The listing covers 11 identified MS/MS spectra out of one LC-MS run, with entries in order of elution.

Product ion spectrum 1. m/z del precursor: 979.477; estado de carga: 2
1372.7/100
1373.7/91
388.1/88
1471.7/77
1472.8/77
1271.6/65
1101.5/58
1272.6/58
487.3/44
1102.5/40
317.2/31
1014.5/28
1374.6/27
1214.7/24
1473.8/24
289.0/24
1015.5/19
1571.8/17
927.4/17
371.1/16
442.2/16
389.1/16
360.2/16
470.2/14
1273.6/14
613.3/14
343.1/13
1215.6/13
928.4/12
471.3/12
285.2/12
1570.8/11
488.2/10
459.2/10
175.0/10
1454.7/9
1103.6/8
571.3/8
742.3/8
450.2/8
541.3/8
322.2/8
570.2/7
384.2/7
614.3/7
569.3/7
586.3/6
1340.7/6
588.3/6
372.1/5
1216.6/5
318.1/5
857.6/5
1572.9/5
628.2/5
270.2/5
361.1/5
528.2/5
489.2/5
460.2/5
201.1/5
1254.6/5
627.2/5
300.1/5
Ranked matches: {"VCNAVVTGLSSGQEYQFR": "90%"}
Protein match: Titin (TTN, Q8WZ42)
Ions assigned: 175.0 [y1 or a2]; 289.0 [a3]; 300.1 [b3-NH3]; 317.2 [b3]; 322.2 [y2]; 360.2 [a4]; 371.1 [b4-NH3]; 372.1 [b4-NH3+i]; 388.1 [b4]; 389.1 [b4+i]; 450.2 [y3]; 459.2 [a5]; 470.2 [b5-NH3]; 487.3 [b5]; 488.2 [b5+i]; 569.3 [b6-NH3]; 586.3 [b6]; 613.3 [y4]; 614.3 [y4+i]; 627.2 [y11-H2O(2+)]; 742.3 [y5]; 857.6 [b9]; 927.4 [y7]; 928.4 [y7+i]; 1014.5 [y8]; 1015.5 [y8+i]; 1101.5 [y9]; 1102.5 [y9+i]; 1214.7 [y10]; 1215.6 [y10+i]; 1254.6 [y11-NH3]; 1271.6 [y11]; 1272.6 [y11+i]; 1372.7 [y12]; 1373.7 [y12+i]; 1454.7 [y13-NH3]; 1471.7 [y13]; 1472.8 [y13+i]; 1570.8 [y14]

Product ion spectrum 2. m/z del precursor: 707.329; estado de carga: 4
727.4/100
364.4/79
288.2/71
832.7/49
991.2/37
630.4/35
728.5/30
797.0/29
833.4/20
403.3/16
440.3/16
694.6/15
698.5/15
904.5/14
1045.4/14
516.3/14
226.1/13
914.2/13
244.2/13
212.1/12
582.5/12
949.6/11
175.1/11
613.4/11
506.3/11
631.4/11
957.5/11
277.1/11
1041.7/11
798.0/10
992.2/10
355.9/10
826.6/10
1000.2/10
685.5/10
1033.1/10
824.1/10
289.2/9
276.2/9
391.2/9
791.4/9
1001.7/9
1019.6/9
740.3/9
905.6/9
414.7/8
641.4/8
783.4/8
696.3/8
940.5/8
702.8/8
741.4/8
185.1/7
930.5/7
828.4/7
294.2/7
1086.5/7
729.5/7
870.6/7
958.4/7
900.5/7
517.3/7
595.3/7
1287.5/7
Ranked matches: {"DKFDSCSFDLEVHESTGTTPNIDIR": "90%"}
Protein match: Myosin-binding protein C, slow-type (MYBPC1, Q00872)
Ions assigned: 175.1 [y1]; 226.1 [b2-H2O]; 244.2 [b2]; 288.2 [y2]; 364.4 [y6(2+)]; 391.2 [b3]; 403.3 [y3]; 506.3 [b4]; 516.3 [y4]; 613.4 [y5-NH3]; 630.4 [y5]; 631.4 [y5+i]; 696.3 [b6]; 702.8 [prec-H2O(4+)]; 727.4 [y6]; 728.5 [y6+i]; 783.4 [b7]; 828.4 [y7]; 870.6 [b15(2+)]; 904.5 [y24(3+)]; 930.5 [b8]; 949.6 [b17(2+)]; 991.2 [b18-H2O(2+)]; 1000.2 [b18(2+)]; 1041.7 [b19-H2O(2+)]; 1045.4 [b9]; 1287.5 [b11]

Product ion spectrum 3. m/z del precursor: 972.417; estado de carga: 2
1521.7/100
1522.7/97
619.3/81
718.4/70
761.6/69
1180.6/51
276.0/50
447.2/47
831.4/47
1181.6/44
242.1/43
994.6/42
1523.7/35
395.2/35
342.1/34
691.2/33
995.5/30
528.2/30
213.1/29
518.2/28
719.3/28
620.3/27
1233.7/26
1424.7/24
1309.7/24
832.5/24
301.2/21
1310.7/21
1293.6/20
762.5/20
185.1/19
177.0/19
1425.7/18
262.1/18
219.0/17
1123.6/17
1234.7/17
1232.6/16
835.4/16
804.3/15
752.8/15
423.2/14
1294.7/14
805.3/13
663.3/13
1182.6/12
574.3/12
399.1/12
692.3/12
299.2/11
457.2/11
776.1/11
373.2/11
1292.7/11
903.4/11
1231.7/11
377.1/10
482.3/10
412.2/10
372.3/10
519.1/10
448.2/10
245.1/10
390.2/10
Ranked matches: {"DCGFPDEGEYIVTAGQDK": "90%"}
Protein match: Titin (TTN, Q8WZ42)
Ions assigned: 219.0 [b2]; 245.1 [y2-NH3]; 262.1 [y2]; 276.0 [b3]; 372.3 [y3-H2O]; 373.2 [y3-NH3]; 390.2 [y3]; 395.2 [a4]; 423.2 [b4]; 447.2 [y4]; 448.2 [y4+i]; 518.2 [y5]; 519.1 [y5+i]; 619.3 [y6]; 620.3 [y6+i]; 718.4 [y7]; 719.3 [y7+i]; 761.6 [y14(2+)]; 831.4 [y8]; 832.5 [y8+i]; 994.6 [y9]; 995.5 [y9+i]; 1123.6 [y10]; 1180.6 [y11]; 1181.6 [y11+i]; 1292.7 [y12-NH3]; 1309.7 [y12]; 1310.7 [y12+i]; 1424.7 [y13]; 1425.7 [y13+i]; 1521.7 [y14]; 1522.7 [y14+i]

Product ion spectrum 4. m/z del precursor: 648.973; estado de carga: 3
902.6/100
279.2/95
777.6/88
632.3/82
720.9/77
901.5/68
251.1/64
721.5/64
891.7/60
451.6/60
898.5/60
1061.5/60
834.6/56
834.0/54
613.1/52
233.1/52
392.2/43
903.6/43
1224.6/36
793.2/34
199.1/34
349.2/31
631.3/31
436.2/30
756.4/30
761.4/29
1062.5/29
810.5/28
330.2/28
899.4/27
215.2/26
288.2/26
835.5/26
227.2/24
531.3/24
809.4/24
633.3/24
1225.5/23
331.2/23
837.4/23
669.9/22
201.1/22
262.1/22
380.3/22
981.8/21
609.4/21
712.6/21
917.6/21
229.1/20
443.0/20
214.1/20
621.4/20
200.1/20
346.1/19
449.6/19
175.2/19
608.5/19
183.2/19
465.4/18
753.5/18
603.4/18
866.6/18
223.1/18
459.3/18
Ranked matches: {"YDLLCLYYHEPVSSDK": "90%"}
Protein match: Calsequestrin-2 (CASQ2, O14958)
Ions assigned: 175.2 [y3(2+)]; 251.1 [a2]; 262.1 [y2]; 279.2 [b2]; 349.2 [y3]; 392.2 [b3]; 436.2 [y4]; 449.6 [y8(2+)]; 531.3 [y9(2+)]; 613.1 [y10(2+)]; 632.3 [y6]; 633.3 [y6+i]; 720.9 [y12(2+)]; 761.4 [y7]; 777.6 [y13(2+)]; 834.0 [y14(2+)]; 891.7 [y15(2+)]; 898.5 [y8]; 899.4 [y8+i]; 1061.5 [y9]; 1062.5 [y9+i]; 1224.6 [y10]; 1225.5 [y10+i]

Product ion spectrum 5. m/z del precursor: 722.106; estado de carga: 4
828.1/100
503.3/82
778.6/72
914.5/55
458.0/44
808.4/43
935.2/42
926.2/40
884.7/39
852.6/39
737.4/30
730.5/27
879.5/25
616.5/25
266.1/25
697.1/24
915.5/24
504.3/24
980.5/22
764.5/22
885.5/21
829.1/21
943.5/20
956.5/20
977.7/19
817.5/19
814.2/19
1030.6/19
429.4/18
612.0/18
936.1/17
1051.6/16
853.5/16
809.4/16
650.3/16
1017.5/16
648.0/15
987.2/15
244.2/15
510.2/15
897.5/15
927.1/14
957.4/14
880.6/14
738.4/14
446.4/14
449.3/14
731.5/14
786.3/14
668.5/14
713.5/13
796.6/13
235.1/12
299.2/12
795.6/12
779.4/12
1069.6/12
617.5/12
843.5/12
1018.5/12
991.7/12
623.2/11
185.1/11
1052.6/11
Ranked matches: {"AGHPFM[+15.9949]WNQHLGYVLTCPSNLGTGLR": "90%"}
Protein match: Creatine kinase M-type (CKM, P06732)
Ions assigned: 266.1 [b3]; 446.4 [y4]; 458.0 [y9(2+)]; 503.3 [y5]; 504.3 [y5+i]; 510.2 [b5]; 612.0 [b10(2+)]; 616.5 [y6 or y12(2+)]; 668.5 [b11(2+)]; 697.1 [b12(2+)]; 730.5 [y7]; 731.5 [y7+i]; 778.6 [b13(2+)]; 817.5 [y8]; 828.1 [b14(2+)]; 843.5 [b7]; 884.7 [b15(2+)]; 897.5 [y9-NH3]; 914.5 [y9]; 915.5 [y9+i]; 926.2 [b16-H2O(2+)]; 935.2 [b16(2+)]; 1017.5 [y10]; 1018.5 [y10+i]; 1069.6 [b19-H2O(2+)]

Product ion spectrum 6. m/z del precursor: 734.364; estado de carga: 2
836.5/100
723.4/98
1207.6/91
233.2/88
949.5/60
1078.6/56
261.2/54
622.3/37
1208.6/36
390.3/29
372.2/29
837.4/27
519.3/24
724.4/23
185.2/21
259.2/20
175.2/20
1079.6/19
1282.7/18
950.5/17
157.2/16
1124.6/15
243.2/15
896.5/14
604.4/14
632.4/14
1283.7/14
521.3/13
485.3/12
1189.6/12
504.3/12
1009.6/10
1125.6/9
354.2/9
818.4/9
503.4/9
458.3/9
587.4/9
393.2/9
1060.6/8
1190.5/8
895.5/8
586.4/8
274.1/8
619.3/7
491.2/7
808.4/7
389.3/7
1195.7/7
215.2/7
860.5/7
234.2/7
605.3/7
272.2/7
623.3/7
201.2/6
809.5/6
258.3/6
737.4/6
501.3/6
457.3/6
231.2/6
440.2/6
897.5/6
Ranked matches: {"FLEELLTTQCDR": "90%"}
Protein match: Myosin regulatory light chain 11 (MYL11, Q96A32)
Ions assigned: 157.2 [y1-H2O]; 175.2 [y1]; 233.2 [a2]; 243.2 [b2-H2O]; 261.2 [b2]; 272.2 [y2-H2O]; 372.2 [b3-H2O]; 390.3 [b3]; 393.2 [y3]; 491.2 [a4]; 501.3 [b4-H2O]; 504.3 [y4-NH3]; 519.3 [b4]; 521.3 [y4]; 604.4 [a5 or y10(2+)]; 622.3 [y5]; 623.3 [y5+i]; 632.4 [b5]; 723.4 [y6]; 724.4 [y6+i]; 818.4 [y7-H2O]; 836.5 [y7]; 837.4 [y7+i]; 949.5 [y8]; 950.5 [y8+i]; 1060.6 [y9-H2O]; 1078.6 [y9]; 1079.6 [y9+i]; 1189.6 [y10-H2O]; 1207.6 [y10]; 1208.6 [y10+i]

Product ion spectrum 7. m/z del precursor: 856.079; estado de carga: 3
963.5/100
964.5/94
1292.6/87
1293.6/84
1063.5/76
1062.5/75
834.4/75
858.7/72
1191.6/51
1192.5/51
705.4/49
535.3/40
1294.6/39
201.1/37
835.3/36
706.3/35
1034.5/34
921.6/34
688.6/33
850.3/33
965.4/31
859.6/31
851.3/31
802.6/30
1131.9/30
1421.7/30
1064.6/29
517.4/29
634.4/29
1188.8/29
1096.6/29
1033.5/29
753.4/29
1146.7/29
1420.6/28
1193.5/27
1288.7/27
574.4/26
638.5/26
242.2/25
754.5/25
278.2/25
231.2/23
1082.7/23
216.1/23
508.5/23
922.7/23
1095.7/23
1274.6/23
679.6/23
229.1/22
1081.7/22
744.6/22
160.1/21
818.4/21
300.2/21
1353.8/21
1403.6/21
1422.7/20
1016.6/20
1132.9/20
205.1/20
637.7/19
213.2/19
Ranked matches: {"KKM[+15.9949]DADLSQLQTEVEEAVQECR": "90%"}
Protein match: Myosin-7 (MYH7, P12883)
Ions assigned: 278.2 [y2]; 517.4 [b9(2+)]; 535.3 [y4]; 634.4 [y5]; 637.7 [b11(2+) or y11-H2O(2+)]; 688.6 [b12(2+)]; 705.4 [y6 or b6]; 802.6 [b14(2+)]; 818.4 [b7]; 834.4 [y7]; 835.3 [y7+i]; 850.3 [prec-H2O(3+)]; 963.5 [y8]; 1016.6 [b18(2+)]; 1033.5 [b9]; 1062.5 [y9]; 1146.7 [b10 or y20-H2O(2+)]; 1191.6 [y10]; 1274.6 [b11 or y11-H2O]; 1292.6 [y11]; 1293.6 [y11+i]; 1403.6 [y12-NH3]; 1420.6 [y12]; 1421.7 [y12+i]

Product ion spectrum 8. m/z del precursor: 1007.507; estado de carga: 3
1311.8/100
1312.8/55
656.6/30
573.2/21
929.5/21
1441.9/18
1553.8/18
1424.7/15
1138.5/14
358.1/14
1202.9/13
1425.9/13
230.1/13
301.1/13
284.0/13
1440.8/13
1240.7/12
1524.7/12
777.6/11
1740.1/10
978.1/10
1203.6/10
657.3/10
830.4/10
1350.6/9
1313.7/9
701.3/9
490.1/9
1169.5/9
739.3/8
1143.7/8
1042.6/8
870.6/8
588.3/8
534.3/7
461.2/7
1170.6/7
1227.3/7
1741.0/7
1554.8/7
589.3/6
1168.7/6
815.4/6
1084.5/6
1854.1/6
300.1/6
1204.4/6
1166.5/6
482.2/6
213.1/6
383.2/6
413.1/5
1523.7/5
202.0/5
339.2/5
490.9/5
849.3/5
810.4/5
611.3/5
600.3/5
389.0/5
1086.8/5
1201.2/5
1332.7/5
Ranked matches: {"NDAGMQECFATLSVLEPATIVEKPESIK": "90%"}
Protein match: Titin (TTN, Q8WZ42)
Ions assigned: 202.0 [a2]; 213.1 [b2-NH3]; 230.1 [b2]; 284.0 [b3-NH3]; 301.1 [b3]; 358.1 [b4]; 461.2 [a5]; 534.3 [b10(2+)]; 573.2 [y5]; 600.3 [b6-NH3]; 656.6 [y12(2+)]; 701.3 [y6]; 777.6 [y14(2+)]; 830.4 [y7]; 849.3 [b8]; 870.6 [y16(2+)]; 929.5 [y8]; 1042.6 [y9]; 1086.8 [y20(2+)]; 1138.5 [y21(2+)]; 1143.7 [y10]; 1202.9 [y22(2+)]; 1311.8 [y12]; 1312.8 [y12+i]; 1350.6 [b13-H2O]; 1440.8 [y13]; 1553.8 [y14]; 1554.8 [y14+i]; 1740.1 [y16]; 1741.0 [y16+i]

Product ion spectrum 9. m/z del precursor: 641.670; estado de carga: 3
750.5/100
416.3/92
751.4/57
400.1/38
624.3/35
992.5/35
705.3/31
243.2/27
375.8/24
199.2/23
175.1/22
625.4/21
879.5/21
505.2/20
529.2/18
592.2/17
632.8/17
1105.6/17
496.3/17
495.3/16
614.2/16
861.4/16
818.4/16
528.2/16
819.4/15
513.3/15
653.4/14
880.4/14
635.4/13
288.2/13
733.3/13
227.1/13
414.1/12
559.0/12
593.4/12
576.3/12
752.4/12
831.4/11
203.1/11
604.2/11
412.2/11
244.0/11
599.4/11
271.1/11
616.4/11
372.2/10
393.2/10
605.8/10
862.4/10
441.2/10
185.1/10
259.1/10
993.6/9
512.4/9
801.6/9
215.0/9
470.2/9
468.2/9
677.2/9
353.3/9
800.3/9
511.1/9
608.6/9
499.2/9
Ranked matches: {"DSCSAQILILEPPYFVK": "90%"}
Protein match: Titin (TTN, Q8WZ42)
Ions assigned: 175.1 [a2]; 203.1 [b2]; 375.8 [y6(2+)]; 393.2 [y3]; 592.2 [b6]; 635.4 [y5-H2O]; 653.4 [y5]; 705.3 [b7]; 750.5 [y6]; 751.4 [y6+i]; 818.4 [b8]; 879.5 [y7]; 880.4 [y7+i]; 992.5 [y8]; 993.6 [y8+i]; 1105.6 [y9]

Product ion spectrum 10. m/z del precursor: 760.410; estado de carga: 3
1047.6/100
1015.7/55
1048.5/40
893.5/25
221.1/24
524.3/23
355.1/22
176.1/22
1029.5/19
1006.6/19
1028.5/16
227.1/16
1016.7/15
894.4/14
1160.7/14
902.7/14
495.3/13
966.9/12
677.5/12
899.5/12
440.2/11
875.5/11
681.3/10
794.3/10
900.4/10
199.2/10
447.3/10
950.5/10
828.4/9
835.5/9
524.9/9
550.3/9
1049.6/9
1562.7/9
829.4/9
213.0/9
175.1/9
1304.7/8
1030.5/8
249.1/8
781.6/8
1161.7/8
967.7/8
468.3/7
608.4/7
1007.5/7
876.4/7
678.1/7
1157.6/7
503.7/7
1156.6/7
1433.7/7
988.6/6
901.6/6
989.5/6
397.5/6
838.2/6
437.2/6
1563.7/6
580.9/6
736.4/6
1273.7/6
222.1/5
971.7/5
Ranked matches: {"MSFSNGVAVLIIPDVQISFGGK": "99%"}
Protein match: Titin (TTN, Q8WZ42)
Order taken from the database: M1-S4, N5-G6, V7-A8, S18-K22
Ions assigned: 227.1 [b4(2+)]; 447.3 [b9(2+)]; 495.3 [y5]; 503.7 [b10(2+)]; 524.3 [y10(2+)]; 550.3 [b5-NH3]; 580.9 [y11(2+)]; 608.4 [y6]; 736.4 [y7]; 794.3 [b8]; 828.4 [y16(2+)]; 835.5 [y8]; 875.5 [b9-H2O]; 950.5 [y9]; 988.6 [b10-H2O]; 1006.6 [b10]; 1007.5 [b10+i]; 1029.5 [y10-H2O or b20-H2O(2+)]; 1047.6 [y10]; 1048.5 [y10+i]; 1160.7 [y11]; 1161.7 [y11+i]; 1273.7 [y12]

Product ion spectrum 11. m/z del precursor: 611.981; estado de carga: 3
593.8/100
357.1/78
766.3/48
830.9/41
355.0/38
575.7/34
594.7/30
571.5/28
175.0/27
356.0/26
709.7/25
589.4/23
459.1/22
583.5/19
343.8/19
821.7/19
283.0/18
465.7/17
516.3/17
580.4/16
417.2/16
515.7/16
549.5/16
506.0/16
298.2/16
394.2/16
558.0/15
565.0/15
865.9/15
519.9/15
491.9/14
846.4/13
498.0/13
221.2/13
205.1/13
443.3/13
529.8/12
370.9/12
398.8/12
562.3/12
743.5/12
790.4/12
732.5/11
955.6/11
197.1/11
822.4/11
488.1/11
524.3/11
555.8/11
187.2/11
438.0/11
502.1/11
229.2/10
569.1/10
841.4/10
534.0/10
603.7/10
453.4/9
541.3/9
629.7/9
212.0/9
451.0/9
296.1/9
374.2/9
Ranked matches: {"CAELEEELKTVTNNLK": "90%"}
Protein match: Tropomyosin alpha-1 chain (TPM1, P09493)
Ions assigned: 175.0 [b2]; 374.2 [y3]; 417.2 [b4]; 488.1 [y4]; 580.4 [y10(2+)]; 589.4 [y5]; 709.7 [y12(2+)]; 766.3 [y13(2+)]; 830.9 [y14(2+)]; 865.9 [y15(2+)]

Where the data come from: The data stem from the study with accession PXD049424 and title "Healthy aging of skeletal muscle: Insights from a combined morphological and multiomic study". Organism(s): Homo sapiens. Conditions of this sample: material: skeletal muscle biopsy; clinical group: healthy (no neuromuscular disorder); extract: whole tissue protein lysate, tryptic digest. The proteins underwent trypsin digestion. Recorded with HCD fragmentation (instrument: Orbitrap Fusion Lumos). Fragment masses are of low resolution, good to about 0.5 m/z.